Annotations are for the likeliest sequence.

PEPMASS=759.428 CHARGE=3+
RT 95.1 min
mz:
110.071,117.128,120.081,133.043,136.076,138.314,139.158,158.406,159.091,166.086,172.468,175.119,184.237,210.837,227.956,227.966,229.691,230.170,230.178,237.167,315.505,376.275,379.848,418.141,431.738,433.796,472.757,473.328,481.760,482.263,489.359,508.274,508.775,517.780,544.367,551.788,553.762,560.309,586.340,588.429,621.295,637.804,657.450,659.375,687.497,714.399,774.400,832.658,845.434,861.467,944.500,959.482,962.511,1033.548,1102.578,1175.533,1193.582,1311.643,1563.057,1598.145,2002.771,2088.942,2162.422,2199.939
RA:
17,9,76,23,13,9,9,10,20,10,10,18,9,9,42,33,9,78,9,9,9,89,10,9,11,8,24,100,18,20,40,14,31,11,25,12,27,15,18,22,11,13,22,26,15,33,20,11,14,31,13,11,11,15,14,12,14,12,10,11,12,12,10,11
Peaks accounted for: 120.08 is imm F, 133.04 is imm C(cam), 230.17 is tag ion, 237.17 is y2^2+, 376.28 is y1, 473.33 is y2, 544.37 is y3, 586.34 is b4, 657.45 is y4, 714.40 is b5, 861.47 is b6, 944.50 is b7-18, 962.51 is b7, 1033.55 is b8, 1193.58 is b9
Best match: [TMT6plex]-AAVDQFTAC[Carbamidomethyl]IALELAPK[TMT6plex]
Certainty: 99%
Next best: n/a
PTMs: a TMT 6/10/11-plex tag on the N-terminus, carbamidomethylation on C9 and a TMT 6/10/11-plex tag on K17
Monoisotopic mass: 2275.2652 Da
Share of listed intensity explained: 43%
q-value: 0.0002
Organism: Drosophila melanogaster
Order taken from the database: A1-D4, I10-E13

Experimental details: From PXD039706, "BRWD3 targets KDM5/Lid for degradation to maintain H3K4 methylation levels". Sample: Drosophila melanogaster. Sample conditions: material: embryos; time: 18-24 h after egg laying; extract: anti-HA immunoprecipitation; mixed conditions: BRWD3-HA IP and Oregon-R control IP, 3 replicates each. The protein sample was treated with trypsin for digestion. MS instrument: Orbitrap Fusion | fragmentation: HCD.